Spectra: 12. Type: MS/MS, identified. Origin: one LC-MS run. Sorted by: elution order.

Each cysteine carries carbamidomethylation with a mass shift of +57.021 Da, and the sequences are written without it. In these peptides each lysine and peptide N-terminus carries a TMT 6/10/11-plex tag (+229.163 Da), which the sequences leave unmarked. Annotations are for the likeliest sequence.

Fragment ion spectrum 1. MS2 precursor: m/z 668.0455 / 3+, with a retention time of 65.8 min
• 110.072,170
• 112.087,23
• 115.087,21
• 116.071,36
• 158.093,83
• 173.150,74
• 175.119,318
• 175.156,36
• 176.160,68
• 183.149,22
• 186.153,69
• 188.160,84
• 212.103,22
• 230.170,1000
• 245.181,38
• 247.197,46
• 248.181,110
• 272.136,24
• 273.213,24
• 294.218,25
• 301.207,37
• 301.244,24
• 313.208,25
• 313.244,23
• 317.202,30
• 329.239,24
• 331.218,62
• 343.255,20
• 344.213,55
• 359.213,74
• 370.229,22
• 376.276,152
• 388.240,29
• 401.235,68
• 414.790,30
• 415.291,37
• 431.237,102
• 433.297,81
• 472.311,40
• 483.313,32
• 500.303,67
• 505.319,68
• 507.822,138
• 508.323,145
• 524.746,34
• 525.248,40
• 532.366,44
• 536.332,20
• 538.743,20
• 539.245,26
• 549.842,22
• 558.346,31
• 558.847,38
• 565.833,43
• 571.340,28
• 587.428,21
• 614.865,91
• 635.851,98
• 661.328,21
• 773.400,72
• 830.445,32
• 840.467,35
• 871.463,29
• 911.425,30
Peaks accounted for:
y1 175.119
y7 661.328
y9 871.463
y10^2 614.865
b1 344.213
b2 401.235
b3 500.303
b4 571.340
b6 773.400
b7^2 565.833
y1-NH3 158.093
y2-H2O 272.136
a3 472.311
imm(R-NH3) 112.087
tag ion 230.170
Candidate sequences: {"NGVASDKPLGSAVGDR via the M+1 peak": "99%"}
Modifications: only the fixed ones

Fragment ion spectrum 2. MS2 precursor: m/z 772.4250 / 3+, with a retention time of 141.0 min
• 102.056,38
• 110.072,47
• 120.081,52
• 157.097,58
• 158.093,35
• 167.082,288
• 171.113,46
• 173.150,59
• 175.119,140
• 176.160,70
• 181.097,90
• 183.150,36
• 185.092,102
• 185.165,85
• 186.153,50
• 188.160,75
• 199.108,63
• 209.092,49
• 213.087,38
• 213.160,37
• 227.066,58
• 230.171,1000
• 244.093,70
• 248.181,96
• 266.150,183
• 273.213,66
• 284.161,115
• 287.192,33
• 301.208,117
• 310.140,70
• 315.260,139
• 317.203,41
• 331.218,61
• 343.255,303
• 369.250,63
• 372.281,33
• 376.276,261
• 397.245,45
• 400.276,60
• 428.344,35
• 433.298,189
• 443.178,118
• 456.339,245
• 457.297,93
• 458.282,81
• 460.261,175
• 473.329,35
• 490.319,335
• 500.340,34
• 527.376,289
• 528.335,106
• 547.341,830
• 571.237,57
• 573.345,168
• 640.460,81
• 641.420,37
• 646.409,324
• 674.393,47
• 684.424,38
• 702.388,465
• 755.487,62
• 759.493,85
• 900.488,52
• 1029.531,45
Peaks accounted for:
y1 376.276
y2 433.298
y3 490.319
y4 547.341
y5 646.409
y6 759.493
b1 331.218
b2 460.261
b3 573.345
b4 702.388
b6 900.488
b7 1029.531
a4 674.393
int. PSV-H2O 266.150
int. PSV 284.161
int. VIVG 369.250
int. PSVI 397.245
int. PTED 443.178
int. PTEDQ 571.237
imm(E) 102.056
tag ion 230.171
Candidate sequences: {"TEIEPTEDQPSVIVGGGK via the M+1 peak": "99%"}
Modifications: only the fixed ones

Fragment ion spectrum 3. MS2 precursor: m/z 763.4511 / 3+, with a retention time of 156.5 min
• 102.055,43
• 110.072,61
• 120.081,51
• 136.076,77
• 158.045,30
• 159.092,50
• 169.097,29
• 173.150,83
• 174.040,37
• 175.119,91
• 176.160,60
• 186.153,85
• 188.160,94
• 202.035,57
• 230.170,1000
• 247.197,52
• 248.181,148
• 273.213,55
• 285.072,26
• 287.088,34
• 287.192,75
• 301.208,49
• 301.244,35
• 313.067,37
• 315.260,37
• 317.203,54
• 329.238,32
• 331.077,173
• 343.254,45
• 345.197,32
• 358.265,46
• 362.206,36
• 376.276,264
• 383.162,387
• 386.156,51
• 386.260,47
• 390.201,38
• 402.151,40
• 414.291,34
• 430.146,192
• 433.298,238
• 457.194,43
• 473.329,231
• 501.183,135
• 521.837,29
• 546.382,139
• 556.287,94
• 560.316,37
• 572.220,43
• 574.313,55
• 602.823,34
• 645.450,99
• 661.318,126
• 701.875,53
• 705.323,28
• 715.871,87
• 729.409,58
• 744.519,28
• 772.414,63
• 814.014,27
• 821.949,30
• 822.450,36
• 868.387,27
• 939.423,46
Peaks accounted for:
y1 376.276
y2 433.298
y3 546.382
y4 645.450
y5 744.519
y11^2 814.014
b1 287.192
b2 386.260
b4 661.318
b6^2 574.313
b7^2 602.823
b9^2 715.871
b10^2 772.414
b11^2 821.949
a2 358.265
imm(E) 102.055
tag ion 230.170
b11^2 isotope 822.450
Candidate sequences: {"GVCDKEGPELVVLGK via the M+1 peak": "99%"}
Modifications: only the fixed ones

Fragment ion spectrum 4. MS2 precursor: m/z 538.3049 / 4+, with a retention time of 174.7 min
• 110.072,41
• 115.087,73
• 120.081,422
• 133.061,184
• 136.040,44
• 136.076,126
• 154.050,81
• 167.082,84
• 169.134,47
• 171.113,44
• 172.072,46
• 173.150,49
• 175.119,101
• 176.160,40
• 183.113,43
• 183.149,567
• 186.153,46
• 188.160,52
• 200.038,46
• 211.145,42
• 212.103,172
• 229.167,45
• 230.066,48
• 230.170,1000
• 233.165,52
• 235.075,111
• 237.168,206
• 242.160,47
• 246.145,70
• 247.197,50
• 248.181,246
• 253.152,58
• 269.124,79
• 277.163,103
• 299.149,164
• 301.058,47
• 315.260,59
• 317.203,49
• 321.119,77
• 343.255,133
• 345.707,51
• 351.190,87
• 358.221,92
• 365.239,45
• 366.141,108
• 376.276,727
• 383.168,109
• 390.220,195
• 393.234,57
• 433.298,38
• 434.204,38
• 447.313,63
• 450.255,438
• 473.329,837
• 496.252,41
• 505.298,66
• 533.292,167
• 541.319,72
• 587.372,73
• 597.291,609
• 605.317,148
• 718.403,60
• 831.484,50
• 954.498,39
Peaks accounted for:
y1 376.276
y2 473.329
y2^2 237.168
y3 587.372
b1 393.234
b2 450.255
b3 597.291
b6 954.498
b3-CH4SO 533.292
a1 365.239
int. NG 172.072
int. PI-CO 183.149
int. PI 211.145
int. PN 212.103
int. PNG 269.124
int. PNGN 383.168
int. PNGNI 496.252
imm(F) 120.081
imm(Y) 136.076
tag ion 230.170
Candidate sequences: {"YGM[Oxidation]PIFLPNGNINPK via the M+1 peak": "99%"}
Modifications: oxidation on M3

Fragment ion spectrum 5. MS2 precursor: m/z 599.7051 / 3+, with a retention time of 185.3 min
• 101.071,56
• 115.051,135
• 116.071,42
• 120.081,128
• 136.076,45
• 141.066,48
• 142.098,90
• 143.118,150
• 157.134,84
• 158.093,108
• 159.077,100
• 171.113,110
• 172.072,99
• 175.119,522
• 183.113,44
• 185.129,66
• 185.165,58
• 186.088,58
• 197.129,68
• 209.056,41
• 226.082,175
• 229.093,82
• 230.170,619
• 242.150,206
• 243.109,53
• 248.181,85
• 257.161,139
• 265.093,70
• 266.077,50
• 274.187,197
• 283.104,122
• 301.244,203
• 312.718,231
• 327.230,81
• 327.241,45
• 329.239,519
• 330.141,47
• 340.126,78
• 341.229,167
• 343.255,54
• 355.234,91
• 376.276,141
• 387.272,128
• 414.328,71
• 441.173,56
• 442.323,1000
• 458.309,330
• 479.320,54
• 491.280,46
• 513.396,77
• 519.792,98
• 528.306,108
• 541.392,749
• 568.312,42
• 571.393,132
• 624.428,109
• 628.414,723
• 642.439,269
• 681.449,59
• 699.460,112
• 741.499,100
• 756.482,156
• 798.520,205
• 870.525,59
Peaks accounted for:
y1 175.119
y2 274.187
y3 387.272
y4 458.309
y5 571.393
y6 628.414
y7 741.499
y8 798.520
b1 329.239
b2 442.323
b3 541.392
b4 642.439
b5 699.460
b6 756.482
b7 870.525
y1-NH3 158.093
y2-NH3 257.161
b4-H2O 624.428
b5-H2O 681.449
a1 301.244
a2 414.328
a3 513.396
int. GG 115.051
int. TG-H2O 141.066
int. GL-CO 143.118
int. LA-CO 157.134
int. TG 159.077
int. GL 171.113
int. GN 172.072
int. LA 185.129
int. QG 186.088
int. GGN 229.093
int. GLA 242.150
int. NQ 243.109
int. TGGN 330.141
int. LGLA 355.234
imm(Q) 101.071
tag ion 230.170
Candidate sequences: {"VLVTGGNQGLGLAIVR via the M+1 peak": "99%"}
Modifications: only the fixed ones

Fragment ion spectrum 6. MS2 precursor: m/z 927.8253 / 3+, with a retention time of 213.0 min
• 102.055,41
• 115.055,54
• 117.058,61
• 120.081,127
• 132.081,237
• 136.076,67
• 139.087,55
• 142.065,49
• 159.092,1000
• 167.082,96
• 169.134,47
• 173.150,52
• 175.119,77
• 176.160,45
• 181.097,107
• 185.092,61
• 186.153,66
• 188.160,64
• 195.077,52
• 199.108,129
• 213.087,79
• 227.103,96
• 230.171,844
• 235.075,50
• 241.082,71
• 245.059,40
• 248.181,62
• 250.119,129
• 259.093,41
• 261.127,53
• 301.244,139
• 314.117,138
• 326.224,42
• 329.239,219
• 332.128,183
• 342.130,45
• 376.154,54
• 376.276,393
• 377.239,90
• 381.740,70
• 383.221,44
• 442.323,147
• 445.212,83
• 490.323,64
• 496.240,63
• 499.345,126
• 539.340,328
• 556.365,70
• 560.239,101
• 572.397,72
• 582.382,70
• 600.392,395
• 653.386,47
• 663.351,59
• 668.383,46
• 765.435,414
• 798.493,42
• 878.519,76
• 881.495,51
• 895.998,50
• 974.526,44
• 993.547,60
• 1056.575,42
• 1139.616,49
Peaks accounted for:
y1 376.276
y2 539.340
y3 668.383
y4 765.435
y4^2 383.221
y5 878.519
y6 993.547
b1 329.239
b2 442.323
b3 499.345
b4 600.392
b6 798.493
b8 1056.575
b4-H2O 582.382
b9-H2O 1139.616
a1 301.244
a4 572.397
int. PS-H2O 167.082
int. TP-H2O 181.097
int. PS 185.092
int. TP 199.108
int. PE 227.103
int. SM[Oxidation] 235.075
int. EE-H2O 241.082
int. EE 259.093
int. M[Oxidation]I 261.127
int. PSM[Oxidation]-H2O 314.117
int. PSM[Oxidation] 332.128
int. M[Oxidation]ID 376.154
int. PSM[Oxidation]I 445.212
int. PSM[Oxidation]ID 560.239
imm(E) 102.055
imm(Y) 136.076
imm(W) 159.092
tag ion 230.171
Candidate sequences: {"VLGTPTEETWPSM[Oxidation]IDLPEYK via the M+1 peak": "90%", "VLGTPTEETW[Oxidation]PSMIDLPEYK via the M+1 peak": "5%"}
Modifications: oxidation on M13

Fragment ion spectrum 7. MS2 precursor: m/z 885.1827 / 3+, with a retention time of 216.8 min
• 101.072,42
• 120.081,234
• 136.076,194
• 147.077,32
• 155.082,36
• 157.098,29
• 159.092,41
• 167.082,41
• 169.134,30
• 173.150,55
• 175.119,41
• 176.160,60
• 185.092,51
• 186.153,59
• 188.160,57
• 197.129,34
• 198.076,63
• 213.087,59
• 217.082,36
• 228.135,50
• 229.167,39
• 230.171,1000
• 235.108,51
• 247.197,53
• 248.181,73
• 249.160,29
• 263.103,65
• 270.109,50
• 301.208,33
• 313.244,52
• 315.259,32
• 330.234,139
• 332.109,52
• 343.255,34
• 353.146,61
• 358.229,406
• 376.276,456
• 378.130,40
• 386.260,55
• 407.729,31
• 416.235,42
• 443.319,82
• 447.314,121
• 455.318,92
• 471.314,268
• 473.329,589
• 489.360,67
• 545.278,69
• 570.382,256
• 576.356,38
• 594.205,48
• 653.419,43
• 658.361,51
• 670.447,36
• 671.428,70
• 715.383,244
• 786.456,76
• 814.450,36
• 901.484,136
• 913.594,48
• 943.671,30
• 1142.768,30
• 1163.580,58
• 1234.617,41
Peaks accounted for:
y1 376.276
y2 473.329
y4 943.671
y6 1142.768
y7^2 653.419
b1 358.229
b2 471.314
b3 570.382
b4 671.428
b5 786.456
b6 901.484
b8 1163.580
b9 1234.617
y2-H2O 455.318
a1 330.234
a2 443.319
int. TD 217.082
int. YA 235.108
int. DF 263.103
int. TDD 332.109
int. DDF 378.130
int. AQLK 670.447
imm(Q) 101.072
imm(F) 120.081
imm(Y) 136.076
tag ion 230.171
Candidate sequences: {"QIVTDDFDALYAQLKPK via the M+1 peak": "99%"}
Modifications: only the fixed ones

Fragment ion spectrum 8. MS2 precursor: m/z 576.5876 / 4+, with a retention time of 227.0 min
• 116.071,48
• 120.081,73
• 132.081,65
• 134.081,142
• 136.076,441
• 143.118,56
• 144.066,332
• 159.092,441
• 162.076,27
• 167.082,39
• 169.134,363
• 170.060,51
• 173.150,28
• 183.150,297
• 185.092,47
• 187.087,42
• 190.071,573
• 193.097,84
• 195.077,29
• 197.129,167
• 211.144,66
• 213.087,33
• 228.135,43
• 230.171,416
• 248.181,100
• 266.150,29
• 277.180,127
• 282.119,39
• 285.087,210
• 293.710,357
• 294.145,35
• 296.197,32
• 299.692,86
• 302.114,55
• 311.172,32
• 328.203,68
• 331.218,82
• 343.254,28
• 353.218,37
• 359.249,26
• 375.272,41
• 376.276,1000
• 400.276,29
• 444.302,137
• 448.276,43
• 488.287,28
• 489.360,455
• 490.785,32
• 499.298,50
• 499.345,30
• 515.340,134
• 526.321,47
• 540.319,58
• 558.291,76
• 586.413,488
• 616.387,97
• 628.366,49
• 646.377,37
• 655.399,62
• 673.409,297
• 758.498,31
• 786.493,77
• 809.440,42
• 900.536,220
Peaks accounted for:
y1 376.276
y2 489.360
y3 586.413
y3^2 293.710
b1 331.218
b2 444.302
b3 515.340
b4 616.387
b5 673.409
b6 786.493
b7 900.536
y1-NH3 359.249
b5-H2O 655.399
a6 758.498
int. PV-CO 169.134
int. PL-CO 183.150
int. DP-CO 185.092
int. PV 197.129
int. PL 211.144
int. DP 213.087
int. LN 228.135
int. PVV 296.197
int. WD 302.114
int. NPV 311.172
int. PVVG 353.218
imm(Y) 136.076
imm(W) 159.092
tag ion 230.171
Candidate sequences: {"TLATGLNPVVGYWDPLK via the M+1 peak": "99%"}
Modifications: only the fixed ones

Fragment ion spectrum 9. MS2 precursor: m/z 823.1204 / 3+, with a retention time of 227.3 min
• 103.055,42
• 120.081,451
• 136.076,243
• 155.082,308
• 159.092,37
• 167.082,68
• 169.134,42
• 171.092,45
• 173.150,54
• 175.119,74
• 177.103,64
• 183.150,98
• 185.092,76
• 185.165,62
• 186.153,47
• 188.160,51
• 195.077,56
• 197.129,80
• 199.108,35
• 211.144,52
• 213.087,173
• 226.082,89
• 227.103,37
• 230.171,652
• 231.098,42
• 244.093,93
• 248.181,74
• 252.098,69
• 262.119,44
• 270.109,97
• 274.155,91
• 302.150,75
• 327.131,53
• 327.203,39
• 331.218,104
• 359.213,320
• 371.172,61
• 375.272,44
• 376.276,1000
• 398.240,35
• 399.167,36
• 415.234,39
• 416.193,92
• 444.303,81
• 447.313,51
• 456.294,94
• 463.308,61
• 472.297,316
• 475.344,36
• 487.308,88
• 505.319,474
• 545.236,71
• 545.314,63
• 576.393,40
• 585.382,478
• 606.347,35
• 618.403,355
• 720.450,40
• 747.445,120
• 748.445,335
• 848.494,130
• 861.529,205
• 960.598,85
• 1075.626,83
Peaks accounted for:
y1 376.276
y2 505.319
y3 618.403
y4 747.445
y5 848.494
b1 359.213
b2 472.297
b3 585.382
b4 748.445
b5 861.529
b6 960.598
b7 1075.626
y2-H2O 487.308
a1 331.218
a2 444.303
a4 720.450
int. PG 155.082
int. DP-CO 185.092
int. DP 213.087
int. NE-H2O 226.082
int. ET 231.098
int. NE 244.093
int. FN 262.119
int. DPG 270.109
int. PGF 302.150
int. PGFN 416.193
int. PGFNE 545.236
imm(F) 120.081
imm(Y) 136.076
tag ion 230.171
Candidate sequences: {"EILYLVDPGFNETELEK": "99%"}
Modifications: only the fixed ones; Specificity: one end was not made by the enzyme

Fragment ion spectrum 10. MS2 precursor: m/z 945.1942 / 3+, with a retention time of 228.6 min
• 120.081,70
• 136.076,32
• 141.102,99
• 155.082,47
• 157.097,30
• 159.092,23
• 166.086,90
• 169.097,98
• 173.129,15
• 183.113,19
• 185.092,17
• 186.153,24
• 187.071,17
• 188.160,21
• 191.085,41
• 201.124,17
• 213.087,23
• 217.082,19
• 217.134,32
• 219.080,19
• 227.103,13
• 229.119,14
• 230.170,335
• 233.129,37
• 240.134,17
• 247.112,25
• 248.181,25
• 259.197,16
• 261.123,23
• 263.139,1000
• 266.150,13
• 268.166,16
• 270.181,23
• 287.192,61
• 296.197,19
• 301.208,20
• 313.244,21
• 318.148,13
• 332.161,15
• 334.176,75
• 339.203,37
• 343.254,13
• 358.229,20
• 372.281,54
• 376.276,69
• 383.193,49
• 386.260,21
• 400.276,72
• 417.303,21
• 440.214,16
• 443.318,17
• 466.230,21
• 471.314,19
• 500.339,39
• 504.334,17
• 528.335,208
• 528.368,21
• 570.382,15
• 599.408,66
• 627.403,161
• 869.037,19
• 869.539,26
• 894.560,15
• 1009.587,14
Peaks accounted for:
y1 166.086
y2 263.139
y3 334.176
b1 287.192
b2 400.276
b3 528.335
b4 627.403
b7 894.560
b8 1009.587
b13^2 869.037
a1 259.197
a2 372.281
a3 500.339
a4 599.408
int. AP-CO 141.102
int. PG 155.082
int. VG 157.097
int. AP 169.097
int. TV-CO 173.129
int. TV-H2O 183.113
int. GE 187.071
int. M[Oxidation]A-CO 191.085
int. TV 201.124
int. DT 217.082
int. M[Oxidation]A 219.080
int. LD 229.119
int. PY-CO 233.129
int. VM[Oxidation] 247.112
int. PY 261.123
int. PGL 268.166
int. VGI 270.181
int. VM[Oxidation]A 318.148
int. PYA 332.161
int. PGLD 383.193
int. GIK 528.368
imm(F) 120.081
imm(Y) 136.076
tag ion 230.170
b13^2 isotope 869.539
Candidate sequences: {"GLQVPGLDTVGIKPYAGEVM[Oxidation]APF": "85%"}
Modifications: oxidation on M20; Specificity: one end was not made by the enzyme

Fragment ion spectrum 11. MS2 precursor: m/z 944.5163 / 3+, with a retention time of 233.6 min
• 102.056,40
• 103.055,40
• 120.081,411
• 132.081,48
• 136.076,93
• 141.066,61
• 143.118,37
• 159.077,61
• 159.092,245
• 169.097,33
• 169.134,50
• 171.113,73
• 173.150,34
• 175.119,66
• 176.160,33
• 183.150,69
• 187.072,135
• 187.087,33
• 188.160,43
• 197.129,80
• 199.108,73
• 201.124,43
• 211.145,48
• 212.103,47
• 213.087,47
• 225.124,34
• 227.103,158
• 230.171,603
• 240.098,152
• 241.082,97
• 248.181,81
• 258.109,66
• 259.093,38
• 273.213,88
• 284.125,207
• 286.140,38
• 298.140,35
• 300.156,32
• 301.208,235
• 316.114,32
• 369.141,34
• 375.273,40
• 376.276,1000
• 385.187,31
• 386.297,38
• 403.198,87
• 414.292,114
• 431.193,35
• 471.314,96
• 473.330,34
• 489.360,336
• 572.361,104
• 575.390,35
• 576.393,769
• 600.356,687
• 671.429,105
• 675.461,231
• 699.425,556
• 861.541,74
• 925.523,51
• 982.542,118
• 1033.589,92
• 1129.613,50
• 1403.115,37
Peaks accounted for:
y1 376.276
y2 489.360
y3 576.393
y4 675.461
y5 861.541
y7 1033.589
b1 301.208
b2 414.292
b3 471.314
b4 600.356
b5 699.425
b7 925.523
b8 982.542
b9 1129.613
a1 273.213
a2 386.297
a4 572.361
a5 671.429
int. IG-CO 143.118
int. GE-CO 159.077
int. VP-CO 169.134
int. IG 171.113
int. GE 187.072
int. VP 197.129
int. PE-CO 199.108
int. SL 201.124
int. PE 227.103
int. EQ-H2O 240.098
int. EE-H2O 241.082
int. EQ 258.109
int. EE 259.093
int. PEG 284.125
int. GEV 286.140
int. IGE 300.156
int. GEE 316.114
int. PEGF 431.193
imm(E) 102.056
imm(F) 120.081
imm(W) 159.092
tag ion 230.171
Candidate sequences: {"AIGEVPEGFLGEEQLGDWVSLK": "99%"}
Modifications: only the fixed ones; Specificity: one end was not made by the enzyme

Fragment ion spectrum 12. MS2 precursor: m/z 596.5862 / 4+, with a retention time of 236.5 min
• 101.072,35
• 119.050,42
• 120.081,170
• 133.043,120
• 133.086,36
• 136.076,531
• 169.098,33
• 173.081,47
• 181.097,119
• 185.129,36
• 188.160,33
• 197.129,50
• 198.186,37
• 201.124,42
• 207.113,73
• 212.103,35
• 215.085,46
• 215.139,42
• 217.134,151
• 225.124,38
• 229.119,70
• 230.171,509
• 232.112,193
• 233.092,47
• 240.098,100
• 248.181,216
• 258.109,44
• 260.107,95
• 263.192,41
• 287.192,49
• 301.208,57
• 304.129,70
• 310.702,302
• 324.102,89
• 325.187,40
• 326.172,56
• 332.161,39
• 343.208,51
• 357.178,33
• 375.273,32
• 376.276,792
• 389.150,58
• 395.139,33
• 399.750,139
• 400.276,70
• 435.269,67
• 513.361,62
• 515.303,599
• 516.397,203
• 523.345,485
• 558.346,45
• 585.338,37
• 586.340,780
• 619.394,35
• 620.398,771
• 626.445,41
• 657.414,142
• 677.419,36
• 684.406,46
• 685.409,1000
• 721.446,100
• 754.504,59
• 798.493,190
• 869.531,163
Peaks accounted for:
y1 376.276
y2 523.345
y3 620.398
y3^2 310.702
y4 721.446
b1 287.192
b2 400.276
b3 515.303
b4 586.340
b5 685.409
b6 798.493
b7 869.531
a4 558.346
a5 657.414
int. LA 185.129
int. LT-H2O 197.129
int. ID-CO 201.124
int. LT 215.139
int. ID 229.119
int. CV-CO 232.112
int. EQ-H2O 240.098
int. EQ 258.109
int. CV 260.107
int. YC 324.102
int. VEQ 357.178
int. CVE 389.150
int. AYC 395.139
imm(Q) 101.072
imm(F) 120.081
imm(C(cam)) 133.043
imm(Y) 136.076
tag ion 230.171
Candidate sequences: {"GIDAVLAYCVEQLTPFK via the M+1 peak": "99%"}
Modifications: only the fixed ones

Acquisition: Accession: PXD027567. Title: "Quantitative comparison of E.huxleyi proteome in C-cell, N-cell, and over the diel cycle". In terms of species, the sample is from Emiliania huxleyi. Digestion protease: trypsin. Instrument: Q Exactive HF (fragmentation by HCD).